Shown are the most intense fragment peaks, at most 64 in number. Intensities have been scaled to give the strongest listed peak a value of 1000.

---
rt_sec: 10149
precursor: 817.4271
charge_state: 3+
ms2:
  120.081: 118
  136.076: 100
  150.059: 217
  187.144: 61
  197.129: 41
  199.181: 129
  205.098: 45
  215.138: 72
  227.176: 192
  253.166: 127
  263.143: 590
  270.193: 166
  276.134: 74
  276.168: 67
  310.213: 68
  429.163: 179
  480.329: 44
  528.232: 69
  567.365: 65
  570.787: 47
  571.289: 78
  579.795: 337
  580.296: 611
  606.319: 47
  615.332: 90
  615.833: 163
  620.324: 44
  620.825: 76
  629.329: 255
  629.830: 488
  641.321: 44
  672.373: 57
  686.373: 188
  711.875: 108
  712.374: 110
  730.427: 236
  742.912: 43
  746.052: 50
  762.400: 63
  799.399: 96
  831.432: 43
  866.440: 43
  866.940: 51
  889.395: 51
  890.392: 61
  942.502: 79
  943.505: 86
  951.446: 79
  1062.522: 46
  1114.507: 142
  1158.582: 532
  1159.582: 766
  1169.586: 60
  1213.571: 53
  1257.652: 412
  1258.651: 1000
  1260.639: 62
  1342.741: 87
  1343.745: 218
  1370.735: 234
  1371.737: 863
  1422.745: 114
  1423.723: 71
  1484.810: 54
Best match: LTLYDIAHTPGVAADLSH[Carbamidomethyl]IETR, very low; else LTLYDIAHTPGVAADLSHIE[Carbamidomethyl]TR, very low
The peaks do not settle the modification site.
Precursor neutral mass: 2449.259 Da
Matched peaks, assuming the first: 136.076 immonium Y, 187.144 a2, 197.129 b2-H2O, 215.138 b2, 276.168 y2, 310.213 b3-H2O, 606.319 b5, 711.875 y13++, 712.374 y5, 746.052 y20+++, 762.400 y14++, 799.399 y6, 866.440 y16++, 866.940 y16++ 13C, 1169.586 y10, 1422.745 y13

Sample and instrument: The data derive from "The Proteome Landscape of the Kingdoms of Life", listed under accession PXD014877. The sample: organism: Gallus gallus; fraction: high-pH fraction 7. Digested with trypsin. Mass spectrometer Q Exactive, fragmentation HCD.